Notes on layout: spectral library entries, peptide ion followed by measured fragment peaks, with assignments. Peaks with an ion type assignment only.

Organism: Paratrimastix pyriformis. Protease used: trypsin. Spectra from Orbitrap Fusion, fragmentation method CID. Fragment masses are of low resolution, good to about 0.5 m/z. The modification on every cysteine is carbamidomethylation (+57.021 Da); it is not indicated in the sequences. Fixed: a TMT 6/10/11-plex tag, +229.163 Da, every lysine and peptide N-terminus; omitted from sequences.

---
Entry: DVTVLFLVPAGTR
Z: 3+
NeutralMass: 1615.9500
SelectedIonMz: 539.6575
mass_to_charge: [251.3,300.8,333.3,379.3,404.3,430.8,452.9,483.2,487.4,501.3,502.3,509.4,558.8,600.3,601.2,644.3,645.2,713.4,757.4,758.5,860.5,904.5,905.4,1017.6,1018.7,1116.8,1117.8]
h: [91,31,21,99,22,66,396,26,21,999,113,822,828,191,36,60,11,100,113,16,38,114,26,52,14,29,11]
label: ["y5^2","y6^2","y3","b5^2","y4","y8^2","b6^2","y5-H2O","y9^2","y5","y5+i","b7^2","b8^2","y6","y6+i","b4","b4+i","y7","b5","b5+i","y8","b6","b6+i","b7","b7+i","b8","b8+i"]
Assignment confidence: 0.99

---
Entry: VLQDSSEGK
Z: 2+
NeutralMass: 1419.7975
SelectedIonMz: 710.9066
mass_to_charge: [301.3,329.3,376.2,414.4,433.2,442.3,562.4,570.3,649.3,685.4,686.5,701.9,736.3,737.3,772.4,851.4,961.4,962.5,970.6,979.5,988.5,989.4,1092.7,1093.7]
h: [240,353,63,37,479,286,92,249,170,999,261,666,980,74,97,349,40,143,43,260,251,37,660,55]
label: ["a1","b1","y1","a2","y2","b2","y3","b3","y4","b4","b4+i","precursor-H2O^2","y5","y5+i","b5","y6","y7-H2O","y7-NH3","b7-H2O","y7","b7","b7+i","y8","y8+i"]
Assignment confidence: 0.99